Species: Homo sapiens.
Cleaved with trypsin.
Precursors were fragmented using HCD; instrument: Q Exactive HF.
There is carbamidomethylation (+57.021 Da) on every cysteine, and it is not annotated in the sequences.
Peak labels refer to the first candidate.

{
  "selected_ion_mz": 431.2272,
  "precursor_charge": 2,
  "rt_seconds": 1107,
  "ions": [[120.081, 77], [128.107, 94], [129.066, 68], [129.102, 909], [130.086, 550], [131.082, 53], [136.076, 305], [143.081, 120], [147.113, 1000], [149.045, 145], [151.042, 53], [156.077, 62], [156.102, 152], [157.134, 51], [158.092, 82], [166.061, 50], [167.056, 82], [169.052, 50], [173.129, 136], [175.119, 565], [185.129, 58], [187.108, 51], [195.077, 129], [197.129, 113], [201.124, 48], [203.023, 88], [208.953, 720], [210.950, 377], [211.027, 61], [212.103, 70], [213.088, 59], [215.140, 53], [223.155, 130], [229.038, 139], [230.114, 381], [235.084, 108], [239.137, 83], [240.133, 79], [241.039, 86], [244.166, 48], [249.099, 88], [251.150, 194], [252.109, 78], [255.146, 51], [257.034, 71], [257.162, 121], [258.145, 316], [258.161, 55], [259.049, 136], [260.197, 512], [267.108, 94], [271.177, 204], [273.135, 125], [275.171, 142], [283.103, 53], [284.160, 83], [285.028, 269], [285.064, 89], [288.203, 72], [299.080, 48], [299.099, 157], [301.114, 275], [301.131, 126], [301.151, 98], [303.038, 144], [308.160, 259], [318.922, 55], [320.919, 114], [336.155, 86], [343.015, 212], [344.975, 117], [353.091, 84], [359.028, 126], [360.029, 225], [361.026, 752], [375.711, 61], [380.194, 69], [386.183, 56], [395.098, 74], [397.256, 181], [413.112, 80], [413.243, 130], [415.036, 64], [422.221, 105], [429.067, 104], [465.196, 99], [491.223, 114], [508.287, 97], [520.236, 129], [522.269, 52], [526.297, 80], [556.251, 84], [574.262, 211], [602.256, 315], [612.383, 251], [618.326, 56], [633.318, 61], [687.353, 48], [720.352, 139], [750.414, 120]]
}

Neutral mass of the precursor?
It comes to 860.440 Da, via (m/z − 1.00728) × 2.

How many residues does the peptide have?
The peptide is 7 residues long.

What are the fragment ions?
147.113  y1 +K
260.197  y2 +I
397.256  y3 +H
526.297  y4 +E
336.155  b3 +FTS
465.196  b4 +E
602.256  b5 +H
129.102  y1-H2O
130.086  y1-NH3
508.287  y4-H2O
308.160  a3
574.262  a5
422.221  precursor-H2O++
380.194  internal EHI
120.081  imm. F

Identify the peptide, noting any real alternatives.
1. FTSEHIK - 85%